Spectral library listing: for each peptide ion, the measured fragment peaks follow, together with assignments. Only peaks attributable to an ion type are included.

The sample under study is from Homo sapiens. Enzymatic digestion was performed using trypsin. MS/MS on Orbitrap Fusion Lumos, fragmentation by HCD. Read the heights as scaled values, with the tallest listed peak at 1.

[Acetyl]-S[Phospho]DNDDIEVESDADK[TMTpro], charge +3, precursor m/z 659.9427
-----
m=159.076 h=0.049 (int. DA-CO)
m=175.071 h=0.033 (int. SD-CO)
m=187.071 h=0.059 (int. DA)
m=199.071 h=0.077 (int. ES-H2O)
m=201.123 h=0.066 (int. DI-CO)
m=203.066 h=0.090 (int. SD)
m=217.081 h=0.021 (int. ES)
m=227.066 h=0.068 (b2-H3PO4)
m=229.118 h=0.143 (int. DI)
m=274.103 h=0.040 (int. SDA)
m=305.214 h=0.080 (intact tag)
m=314.098 h=0.089 (int. ESD-H2O)
m=332.108 h=0.036 (int. ESD)
m=341.109 h=0.102 (b3-H3PO4)
m=345.103 h=0.024 (int. DND)
m=358.160 h=0.026 (int. DIE)
m=389.129 h=0.027 (int. SDAD)
m=451.320 h=0.612 (y1)
m=456.135 h=0.177 (b4-H3PO4)
m=548.337 h=0.027 (y2-H2O)
m=566.346 h=0.690 (y2)
m=571.162 h=1.000 (b5-H3PO4)
m=637.383 h=0.317 (y3)
m=684.246 h=0.305 (b6-H3PO4)
m=752.410 h=0.141 (y4)
m=813.288 h=0.407 (b7-H3PO4)
m=821.431 h=0.043 (y5-H2O)
m=839.441 h=0.177 (y5)
m=912.356 h=0.057 (b8-H3PO4)
m=950.473 h=0.038 (y6-H2O)
m=968.483 h=0.055 (y6)
-----
ID confidence: very high

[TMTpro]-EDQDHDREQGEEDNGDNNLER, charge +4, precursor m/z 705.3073
-----
m=110.071 h=0.117 (Imm-H)
m=175.118 h=0.374 (y1)
m=304.161 h=0.275 (y2)
m=417.245 h=0.343 (y3)
m=434.256 h=0.166 (b1)
m=486.556 h=0.177 (b9^3+)
m=505.563 h=0.226 (b10^3+)
m=522.730 h=0.104 (b6^2+)
m=531.287 h=0.303 (y4)
m=548.578 h=0.892 (b11^3+)
m=549.283 h=0.548 (b2)
m=591.592 h=0.515 (b12^3+)
m=628.304 h=0.100 (y5-NH3)
m=629.934 h=1.000 (b13^3+)
m=645.330 h=0.663 (y5)
m=665.303 h=0.112 (b8^2+)
m=667.948 h=0.123 (b14^3+)
m=681.285 h=0.115 (y12^2+)
m=701.049 h=0.358 (precursor-NH3^4+)
m=701.299 h=0.417 (precursor-NH3^4+ iso1)
m=729.330 h=0.275 (b9^2+)
m=757.841 h=0.399 (b10^2+)
m=760.356 h=0.452 (y6)
m=792.367 h=0.531 (b4)
m=800.350 h=0.101 (y7-NH3)
m=813.850 h=0.114 (b11-NH3^2+)
m=817.377 h=0.911 (y7)
m=822.362 h=0.829 (b11^2+)
m=886.883 h=0.479 (b12^2+)
m=914.393 h=0.133 (y8-NH3)
m=931.418 h=0.180 (y8)
m=944.397 h=0.542 (b13^2+)
m=1029.421 h=0.134 (y9-NH3)
m=1046.447 h=0.121 (y9)
m=1158.462 h=0.174 (y10-NH3)
-----
ID confidence: very high

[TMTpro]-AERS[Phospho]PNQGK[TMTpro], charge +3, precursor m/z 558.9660
-----
m=305.214 h=0.067 (intact tag)
m=331.201 h=0.063 (b3^2+)
m=365.712 h=0.318 (b4-H3PO4^2+)
m=414.700 h=0.279 (b4^2+)
m=424.251 h=0.032 (y5^2+)
m=451.320 h=0.079 (y1)
m=471.259 h=0.046 (b6-H3PO4^2+)
m=505.294 h=0.060 (b2)
m=508.341 h=0.152 (y2)
m=520.248 h=0.058 (b6^2+)
m=526.306 h=1.000 (precursor-H3PO4^3+)
m=552.961 h=0.169 (precursor-H2O^3+)
m=553.290 h=0.217 (precursor-NH3^3+)
m=584.277 h=0.072 (b7^2+)
m=619.373 h=0.047 (y3-NH3)
m=636.399 h=0.068 (y3)
m=730.416 h=0.094 (b4-H3PO4)
m=847.494 h=0.335 (y5)
-----
ID confidence: very high